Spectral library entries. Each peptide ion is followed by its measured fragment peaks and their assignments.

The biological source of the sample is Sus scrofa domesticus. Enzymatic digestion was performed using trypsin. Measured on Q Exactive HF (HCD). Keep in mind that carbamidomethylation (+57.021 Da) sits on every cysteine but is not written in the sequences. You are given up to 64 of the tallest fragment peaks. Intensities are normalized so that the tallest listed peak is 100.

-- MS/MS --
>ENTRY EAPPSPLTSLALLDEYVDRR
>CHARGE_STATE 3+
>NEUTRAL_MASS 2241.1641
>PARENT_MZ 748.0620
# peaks
155.0815 / 4.70
157.0970 / 8.62 <int PS-CO>
166.1137 / 36.79 <y2 2+>
173.0921 / 12.47 <a2>
175.1190 / 17.33 <y1>
183.0762 / 4.92 <b2-H2O>
183.1491 / 10.82 <int PL-CO>
185.0921 / 11.25 <int PS>
195.1130 / 8.69 <int PP>
201.0872 / 7.39 <b2>
211.1441 / 6.25 <int PL>
254.1489 / 8.44
264.1337 / 5.69 <int PPS-H2O>
280.1286 / 5.69 <b3-H2O>
282.1446 / 20.26 <int PPS>
294.1803 / 3.33 <int PLT-H2O>
312.1917 / 5.54 <int PLT>
313.2094 / 4.61 <y2-H2O>
331.2197 / 30.37 <y2>
354.6916 / 4.74 <y5 2+>
399.2237 / 3.37 <int SPLT>
419.2145 / 16.06 <y6 2+>
581.6482 / 5.28
581.9863 / 7.06
583.3432 / 3.34 <int PLTSLA>
587.6560 / 21.71
610.9980 / 4.83
616.6674 / 3.45
625.3297 / 4.52 <y10 2+>
629.3066 / 4.70
649.0187 / 4.41 <y17 3+>
649.3503 / 9.80 <y17 3+ 13C>
675.7017 / 5.24
681.3691 / 100.00 <y18 3+>
691.3522 / 3.66 <y5-NH3>
725.3893 / 15.44 <y12 2+>
775.9117 / 34.50 <y13 2+>
819.4101 / 6.34 <y6-H2O>
820.4028 / 6.16
832.4539 / 16.41 <y14 2+>
837.4199 / 16.61 <y6>
864.4825 / 4.94
871.9732 / 3.47 <y15-H2O 2+>
872.4755 / 4.11 <y15-H2O 2+ 13C>
880.9811 / 81.72 <y15 2+>
915.4993 / 4.16 <y16-H2O 2+>
915.9924 / 5.49
924.4969 / 39.95 <y16 2+>
929.4896 / 4.86
929.9777 / 4.56
935.4167 / 10.62 <y7-NH3>
952.4398 / 3.69 <y7>
964.0189 / 5.55 <y17-H2O 2+>
964.5101 / 9.40 <y17-NH3 2+>
973.0222 / 89.54 <y17 2+>
977.5641 / 3.50
1013.5468 / 4.38
1021.5486 / 12.61 <y18 2+>
1048.4994 / 8.41 <y8-NH3>
1108.6189 / 3.69
1205.6803 / 5.44
1206.6655 / 4.13
1232.6266 / 3.61 <y10-NH3>
1711.8546 / 6.38
Chance of being right: 0.99

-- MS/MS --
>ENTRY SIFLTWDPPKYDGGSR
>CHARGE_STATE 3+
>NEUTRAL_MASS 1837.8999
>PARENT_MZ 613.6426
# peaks
128.1073 / 4.16
129.1026 / 4.66
130.0648 / 3.41
132.0804 / 2.10
136.0756 / 1.52 <imm. Y>
159.0916 / 7.79 <imm. W>
173.1286 / 80.37 <a2>
175.1189 / 4.01 <y1>
177.1016 / 2.03
185.0917 / 1.87
187.0863 / 2.29
187.1438 / 2.69 <int LT-CO>
197.1284 / 1.40 <int LT-H2O>
201.1236 / 20.64 <b2>
215.1394 / 4.32 <int LT>
217.1366 / 2.89
226.1545 / 3.42 <int PK>
233.1649 / 21.39 <int IF-CO>
260.1396 / 7.91 <int TW-CO>
261.1606 / 12.05 <int IF>
285.0873 / 3.22
286.1028 / 1.96
288.1352 / 6.44 <int TW>
302.1143 / 4.21 <int WD>
303.1715 / 3.95
323.2076 / 4.38 <int PPK>
344.1969 / 4.00 <int FLT-H2O>
348.1917 / 9.16 <b3>
362.2064 / 5.53 <int FLT>
376.1935 / 23.21 <y4>
391.6941 / 3.05 <y7 2+>
403.1608 / 12.23 <int TWD>
440.2197 / 15.97 <y8 2+>
441.2736 / 1.87
480.2359 / 1.57 <y9-NH3 2+>
488.7464 / 100.00 <y9 2+>
491.2247 / 3.77 <y5>
498.2380 / 1.51
516.2463 / 2.04 <int LTWD>
537.2585 / 1.43 <y10-H2O 2+>
546.2596 / 4.92 <y10 2+>
571.3921 / 2.23
601.2952 / 5.17 <int PPKYD>
639.3028 / 3.45 <y11 2+>
645.3060 / 3.28
654.2836 / 13.13 <y6>
663.3137 / 1.55
689.8248 / 14.64 <y12 2+>
746.3624 / 5.07 <y13 2+>
782.3810 / 6.34 <y7>
811.3931 / 1.86 <y14-NH3 2+>
819.8953 / 5.89 <y14 2+>
820.4019 / 8.05 <y14 2+ 13C>
879.4303 / 22.64 <y8>
881.4163 / 1.47
930.4611 / 3.31
949.4823 / 1.41
958.4747 / 2.72 <y9-H2O>
959.4678 / 3.43
976.4844 / 65.62 <y9>
977.6906 / 1.39
1003.4700 / 1.39
1091.5106 / 5.18 <y10>
1277.5792 / 2.07 <y11>
Chance of being right: 0.99

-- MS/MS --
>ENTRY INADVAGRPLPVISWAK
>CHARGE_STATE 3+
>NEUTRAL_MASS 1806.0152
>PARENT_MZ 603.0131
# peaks
129.1026 / 34.45 <y1-H2O>
130.0655 / 27.15
130.0864 / 25.85 <y1-NH3>
132.0805 / 9.15
141.1024 / 10.76
147.1130 / 47.90 <y1>
158.0928 / 14.97 <int NA-CO>
159.0918 / 100.00 <imm. W>
169.1333 / 9.11 <int PV-CO>
183.1130 / 49.29
183.1490 / 8.82
186.0875 / 25.46 <int NA>
197.1287 / 13.29 <int PV>
200.1397 / 27.93 <a2>
201.1236 / 8.88 <y2-NH3>
211.1080 / 30.13 <b2-NH3>
218.1501 / 66.70 <y2>
228.1343 / 87.16 <b2>
246.1240 / 11.22 <int SW-CO>
254.1503 / 16.25
274.1188 / 17.30 <int SW>
282.1447 / 9.43 <b3-NH3>
299.1725 / 15.92 <b3>
301.1149 / 18.73 <int NAD>
325.1876 / 18.47
397.1718 / 31.84 <b4-NH3>
400.1828 / 10.06 <int NADV>
404.2298 / 35.25 <y3>
491.2624 / 52.98 <y4>
612.3678 / 20.91 <y11 2+>
647.8864 / 60.94 <y12 2+>
691.4240 / 10.07
697.4202 / 79.00 <y13 2+>
754.9335 / 45.97 <y14 2+>
780.4337 / 18.79
790.4522 / 92.24 <y15 2+>
800.4664 / 30.81 <y7>
804.5089 / 10.00
838.9615 / 22.60 <y16-NH3 2+>
847.4724 / 79.44 <y16 2+>
873.5349 / 9.33
891.5403 / 14.32
894.4788 / 14.97 <b9>
976.5598 / 23.51
990.6102 / 21.47
1010.6042 / 17.25 <y9>
1061.6417 / 11.86
1062.6212 / 11.17
1089.6394 / 19.12
1090.6182 / 21.07
1091.6003 / 10.41
1105.6346 / 11.89
1148.6780 / 18.60
1158.6674 / 15.44
1175.6921 / 8.94 <a12>
1176.6821 / 34.23
1203.6912 / 15.21 <b12>
1273.7017 / 11.58
1290.7175 / 19.91
1334.7629 / 11.80
1362.7430 / 12.06
1363.7477 / 13.33
1433.7991 / 9.01
1476.8125 / 8.82
Chance of being right: 0.99

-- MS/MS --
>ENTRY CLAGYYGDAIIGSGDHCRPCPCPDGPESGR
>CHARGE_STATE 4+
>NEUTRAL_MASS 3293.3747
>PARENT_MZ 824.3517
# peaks
229.1007 / 7.44
244.0931 / 5.63 <int GDA>
246.1274 / 100.00 <a2>
274.1221 / 31.10 <b2>
292.1296 / 10.48 <int AGY>
311.1358 / 12.87
319.1711 / 7.67 <y3>
322.1886 / 5.84
329.1463 / 11.70
336.1193 / 11.89 <int YGD>
345.1592 / 27.66 <b3>
357.1772 / 6.65 <int GDAI>
402.1829 / 5.13 <b4>
407.1547 / 7.57 <int YGDA>
424.2186 / 5.25
492.2452 / 6.51
513.2659 / 6.64
520.2372 / 6.18
602.2898 / 81.79 <y6>
627.2435 / 5.72
698.2747 / 5.47
700.2853 / 6.08 <y7-NH3>
706.3470 / 7.26
737.6436 / 8.59 <y20 3+>
754.3362 / 5.10
777.3803 / 6.96
811.3589 / 5.14
814.3697 / 8.69 <y8>
814.9173 / 6.05
815.4051 / 6.69
856.3645 / 6.49 <y24 3+>
883.3554 / 5.49
891.3680 / 36.67 <y15 2+>
893.5299 / 5.62
910.7198 / 6.35 <y25 3+>
911.7043 / 5.41
963.4590 / 6.66
977.3894 / 9.67 <y17 2+>
984.4203 / 6.63
1007.7649 / 6.02 <y28 3+>
1018.4851 / 11.52
1019.4859 / 23.29
1020.4865 / 34.03
1020.9085 / 13.07 <y18 2+>
1022.4391 / 5.21
1040.4111 / 5.07 <y19-H2O 2+>
1040.9076 / 8.75 <y19-NH3 2+>
1049.4193 / 72.27 <y19 2+>
1096.9592 / 6.05 <y20-H2O 2+>
1097.4507 / 12.34 <y20-NH3 2+>
1105.9613 / 52.34 <y20 2+>
1132.5675 / 16.54
1133.5719 / 24.73
1162.5046 / 16.04 <y21 2+>
1180.4445 / 5.08
1198.0261 / 8.73 <y22 2+>
1203.6066 / 10.22
1204.6068 / 20.30
1255.5400 / 6.09 <y23 2+>
1284.0559 / 15.04 <y24 2+>
1317.6937 / 6.06
1328.5875 / 7.03
1496.5458 / 12.30
1609.6356 / 11.16
Chance of being right: 0.99

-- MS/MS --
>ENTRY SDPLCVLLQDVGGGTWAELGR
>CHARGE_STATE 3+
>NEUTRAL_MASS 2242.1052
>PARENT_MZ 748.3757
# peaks
157.0602 / 3.63
158.0924 / 4.41 <y1-NH3>
159.0918 / 11.25 <imm. W>
175.0705 / 3.01 <a2>
175.1188 / 7.82 <y1>
183.1490 / 8.80 <int PL-CO>
187.1080 / 5.45
199.1804 / 5.72 <int LL-CO>
211.1443 / 6.24 <int PL>
226.0824 / 6.23
227.1756 / 4.74 <int LL>
232.1123 / 5.78 <int CV-CO>
232.1410 / 7.79 <y2>
233.1641 / 5.97
242.1499 / 5.95 <int LQ>
243.1338 / 4.52 <int EL>
244.0930 / 14.73 <int QD>
260.1068 / 10.44 <int CV>
267.3510 / 4.20
271.1303 / 4.02
280.1288 / 4.60
280.1649 / 6.67
300.1200 / 9.44 <b3>
345.2258 / 13.37 <y3>
355.2335 / 4.59 <int LLQ>
357.1767 / 13.87 <int LQD>
357.6876 / 4.33 <y6-NH3 2+>
371.1743 / 24.69 <int PLC>
373.1912 / 10.29 <int LCV>
379.2377 / 8.62
395.1934 / 5.14 <b4-H2O>
413.2036 / 6.54 <b4>
470.2514 / 18.88
474.2709 / 15.48 <y4>
493.2473 / 6.02 <y10-H2O 2+>
528.2976 / 4.81
545.3029 / 40.16 <y5>
573.2321 / 5.36 <b5>
581.3009 / 5.74
583.3278 / 16.13 <int PLCVL>
610.0255 / 5.07
672.3042 / 25.68 <b6>
696.4136 / 15.82 <int PLCVLL>
731.3804 / 22.64 <y6>
742.1213 / 5.41
785.3862 / 15.52 <b7>
786.3994 / 6.00
821.4521 / 6.90
832.4352 / 7.01 <y7>
889.4509 / 10.91 <y8>
898.4725 / 9.06 <b8>
946.4760 / 28.30 <y9>
985.4831 / 15.48 <y10-H2O>
1003.4952 / 100.00 <y10>
1040.5249 / 9.09
1102.5668 / 14.65 <y11>
1199.6251 / 6.32
1217.5924 / 16.47 <y12>
1219.5680 / 6.62
1536.2113 / 6.29
Chance of being right: 0.99